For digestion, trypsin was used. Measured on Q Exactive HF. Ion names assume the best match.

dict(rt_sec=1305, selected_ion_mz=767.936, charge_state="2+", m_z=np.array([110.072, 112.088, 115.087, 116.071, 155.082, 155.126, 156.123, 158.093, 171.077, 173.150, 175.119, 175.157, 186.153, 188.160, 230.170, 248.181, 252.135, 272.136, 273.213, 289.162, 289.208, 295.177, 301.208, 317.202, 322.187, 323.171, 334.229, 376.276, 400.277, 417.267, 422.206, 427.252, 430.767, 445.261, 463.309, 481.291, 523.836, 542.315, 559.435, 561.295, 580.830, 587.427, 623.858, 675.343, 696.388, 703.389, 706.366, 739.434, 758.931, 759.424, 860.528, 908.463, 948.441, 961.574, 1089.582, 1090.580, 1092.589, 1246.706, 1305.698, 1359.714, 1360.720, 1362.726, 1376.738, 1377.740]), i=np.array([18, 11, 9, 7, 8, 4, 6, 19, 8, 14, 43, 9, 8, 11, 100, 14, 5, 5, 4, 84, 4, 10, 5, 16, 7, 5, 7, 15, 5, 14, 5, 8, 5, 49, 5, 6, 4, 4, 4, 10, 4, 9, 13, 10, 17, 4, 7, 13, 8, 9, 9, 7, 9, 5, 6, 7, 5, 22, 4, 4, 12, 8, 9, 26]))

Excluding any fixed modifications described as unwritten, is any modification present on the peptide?
Yes, list a TMT 6/10/11-plex tag on the N-terminus and a TMT 6/10/11-plex tag on K1.

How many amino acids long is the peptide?
It contains 11 residues.

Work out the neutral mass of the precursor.
By the relation M = (m/z − 1.00728) × 2, M is 1533.857 Da.

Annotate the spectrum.
175.119 → y1 +R
289.162 → y3 +GG
675.343 → y7
948.441 → y10 +GSE
587.427 → b1 +[TMT6plex]-K[TMT6plex]
860.528 → b4 +GSE
961.574 → b5 +T
481.291 → b5++
1246.706 → b8 +LGD
623.858 → b8++
158.093 → y1-NH3
272.136 → y3-NH3
559.435 → a1
758.931 → precursor-H2O++
759.424 → precursor-NH3++
112.088 → imm R-NH3
230.170 → intact tag

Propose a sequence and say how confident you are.
[TMT6plex]-K[TMT6plex]GSETLGDGGR (confidence 99%)

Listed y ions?
y1, y3, y7 and y10.